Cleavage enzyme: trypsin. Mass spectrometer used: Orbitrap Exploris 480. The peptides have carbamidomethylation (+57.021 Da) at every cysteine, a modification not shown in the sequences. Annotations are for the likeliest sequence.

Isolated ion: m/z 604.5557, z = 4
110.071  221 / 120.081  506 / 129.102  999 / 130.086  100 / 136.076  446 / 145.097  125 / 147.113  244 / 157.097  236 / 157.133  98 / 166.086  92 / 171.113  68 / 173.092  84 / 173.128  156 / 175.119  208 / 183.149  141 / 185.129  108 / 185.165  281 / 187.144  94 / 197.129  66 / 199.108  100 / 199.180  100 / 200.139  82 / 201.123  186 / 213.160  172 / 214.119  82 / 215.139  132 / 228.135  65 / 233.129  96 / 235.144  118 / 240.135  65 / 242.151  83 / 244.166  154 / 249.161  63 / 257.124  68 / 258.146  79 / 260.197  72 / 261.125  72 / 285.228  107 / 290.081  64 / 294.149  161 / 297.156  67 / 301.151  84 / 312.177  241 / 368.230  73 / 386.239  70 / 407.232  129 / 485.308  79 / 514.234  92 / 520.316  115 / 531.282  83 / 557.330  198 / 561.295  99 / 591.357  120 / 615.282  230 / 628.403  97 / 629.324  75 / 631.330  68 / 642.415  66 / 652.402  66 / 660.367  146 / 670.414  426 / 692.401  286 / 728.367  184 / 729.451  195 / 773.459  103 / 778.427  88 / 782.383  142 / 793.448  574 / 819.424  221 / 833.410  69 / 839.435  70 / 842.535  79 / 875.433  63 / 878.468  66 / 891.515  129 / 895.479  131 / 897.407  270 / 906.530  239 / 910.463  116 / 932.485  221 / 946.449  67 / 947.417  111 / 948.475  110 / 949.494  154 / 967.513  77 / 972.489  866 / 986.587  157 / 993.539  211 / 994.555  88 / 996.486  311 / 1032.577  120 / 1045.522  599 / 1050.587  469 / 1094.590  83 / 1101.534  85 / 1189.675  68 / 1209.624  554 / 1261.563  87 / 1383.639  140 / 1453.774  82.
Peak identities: {"y1 +R": 175.119, "y2 +H": 312.177, "y4 +SD": 514.234, "y5 +T": 615.282, "y6 +L": 728.367, "y7 +F": 875.433, "y8 +P": 972.489, "y9 +E": 1101.534, "y10 +C": 1261.563, "b5": 557.330, "b6 +I": 670.414, "b6-H2O": 652.402, "a6": 642.415, "imm(H)": 110.071, "imm(F)": 120.081}
What it could be: {"KIDTVIINGAECEPFLTSDHR": "99%"}
Calculated mass: 2414.1900 Da
Error: +1.5 ppm
Share of listed intensity explained: 21%
Bond coverage: 11 of 20
Residues whose order the peaks leave open: K1-V5, I7-E11, S18-D19